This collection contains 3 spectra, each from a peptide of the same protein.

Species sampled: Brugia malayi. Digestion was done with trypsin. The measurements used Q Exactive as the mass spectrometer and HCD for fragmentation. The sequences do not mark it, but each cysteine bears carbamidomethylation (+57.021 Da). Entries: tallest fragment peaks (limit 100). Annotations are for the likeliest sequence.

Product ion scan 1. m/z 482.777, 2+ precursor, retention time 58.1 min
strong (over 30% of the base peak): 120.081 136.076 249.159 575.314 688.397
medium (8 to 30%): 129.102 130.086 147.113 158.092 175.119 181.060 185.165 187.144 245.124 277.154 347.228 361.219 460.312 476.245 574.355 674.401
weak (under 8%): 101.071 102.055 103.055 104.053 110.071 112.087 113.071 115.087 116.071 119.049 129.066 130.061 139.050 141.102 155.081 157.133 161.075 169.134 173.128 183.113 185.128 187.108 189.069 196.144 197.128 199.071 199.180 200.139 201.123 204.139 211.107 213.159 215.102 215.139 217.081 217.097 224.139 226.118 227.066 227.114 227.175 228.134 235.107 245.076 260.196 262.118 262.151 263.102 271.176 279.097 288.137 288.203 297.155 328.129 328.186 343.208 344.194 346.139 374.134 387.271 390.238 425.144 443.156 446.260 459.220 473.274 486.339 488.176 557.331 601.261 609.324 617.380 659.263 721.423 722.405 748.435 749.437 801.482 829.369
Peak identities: R-NH3 immonium 112.087, Y immonium 136.076, y1-NH3 158.092, y1 175.119, int(IV-CO) 185.165, int(VS) 187.108, int(LI-CO) 199.180, int(IV) 213.159, int(VD) 215.102, int(LI) 227.175, y2-NH3 245.124, a2 249.159, y2 262.151, b2 277.154, int(IVD) 328.186, y3-H2O 343.208, y3-NH3 344.194, y3 361.219, b3 390.238, y4-NH3 459.220, y4 476.245, y5 575.314, y6 688.397, y7 801.482
Best match: YLIVDVSR 99%
Apparently also in the isolation window: EDFNISIK [z=2] - y1 147.113, b2 245.076, y2 260.196, y3 347.228, y4 460.312, y5 574.355, y6 721.423

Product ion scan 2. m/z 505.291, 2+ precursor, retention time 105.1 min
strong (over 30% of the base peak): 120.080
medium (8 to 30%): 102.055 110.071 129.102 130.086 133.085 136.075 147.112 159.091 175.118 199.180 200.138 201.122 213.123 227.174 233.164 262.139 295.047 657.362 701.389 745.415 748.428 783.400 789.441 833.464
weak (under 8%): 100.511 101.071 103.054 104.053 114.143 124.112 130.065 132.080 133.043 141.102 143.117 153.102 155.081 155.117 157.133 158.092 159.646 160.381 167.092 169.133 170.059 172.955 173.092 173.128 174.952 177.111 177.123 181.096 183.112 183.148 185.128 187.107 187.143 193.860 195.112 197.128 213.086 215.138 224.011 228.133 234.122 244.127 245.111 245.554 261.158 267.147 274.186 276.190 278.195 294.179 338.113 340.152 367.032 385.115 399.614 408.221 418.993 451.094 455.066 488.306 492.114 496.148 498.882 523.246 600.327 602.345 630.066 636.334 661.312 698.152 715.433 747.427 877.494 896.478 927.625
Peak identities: F immonium 120.080, y1-H2O 129.102, y1-NH3 130.086, y1 147.112, a2 199.180, b2 227.174, y2 294.179, y3 408.221, y4 523.246, b5 602.345, y5 636.334, y6 783.400, y7 896.478
Best match: ILFLDNFK 99%

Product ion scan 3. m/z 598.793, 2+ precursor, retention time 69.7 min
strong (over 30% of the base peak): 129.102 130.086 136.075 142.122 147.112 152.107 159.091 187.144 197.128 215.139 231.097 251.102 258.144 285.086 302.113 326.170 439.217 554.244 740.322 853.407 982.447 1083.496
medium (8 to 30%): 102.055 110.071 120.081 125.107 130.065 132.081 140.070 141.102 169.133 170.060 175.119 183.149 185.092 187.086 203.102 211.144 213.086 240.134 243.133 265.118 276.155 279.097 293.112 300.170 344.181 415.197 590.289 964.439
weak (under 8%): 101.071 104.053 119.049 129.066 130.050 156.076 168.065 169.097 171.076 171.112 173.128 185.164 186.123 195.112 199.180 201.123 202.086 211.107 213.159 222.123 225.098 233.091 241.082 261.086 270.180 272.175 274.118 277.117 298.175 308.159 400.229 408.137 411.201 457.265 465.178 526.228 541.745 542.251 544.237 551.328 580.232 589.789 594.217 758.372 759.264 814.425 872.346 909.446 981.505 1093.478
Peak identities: E immonium 102.055, y1-H2O 129.102, y1-NH3 130.086, Y immonium 136.075, y1 147.112, W immonium 159.091, a2 187.144, b2-H2O 197.128, int(TE-CO) 203.102, int(TE-H2O) 213.086, b2 215.139, int(TE) 231.097, int(EL) 243.133, int(DY-CO) 251.102, y2-H2O 258.144, int(YE-CO) 265.118, int(LW-CO) 272.175, int(WD-CO) 274.118, y2 276.155, int(DY) 279.097, int(YE) 293.112, int(LW) 300.170, int(WD) 302.113, b3-H2O 326.170, b3 344.181, int(DYE) 408.137, int(LWD) 415.197, y3 439.217, b4 457.265, int(WDY) 465.178, y8++ 542.251, int(ELWD) 544.237, y4 554.244, precursor-H2O++ 589.789, precursor-H2O++ 13C 590.289, int(WDYE) 594.217, y5 740.322, b6 758.372, y6 853.407, y7-H2O 964.439, y7 982.447, y8 1083.496
Best match: LTELWDYEK 99%

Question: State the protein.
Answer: Prolyl endopeptidase (Bm9037, A0A0J9XPQ6).

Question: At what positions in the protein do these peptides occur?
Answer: LTELWDYEK (137-145), YLIVDVSR (315-322), ILFLDNFK (564-571).

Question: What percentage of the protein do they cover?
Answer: Sequence coverage: 25/786 residues, 3%.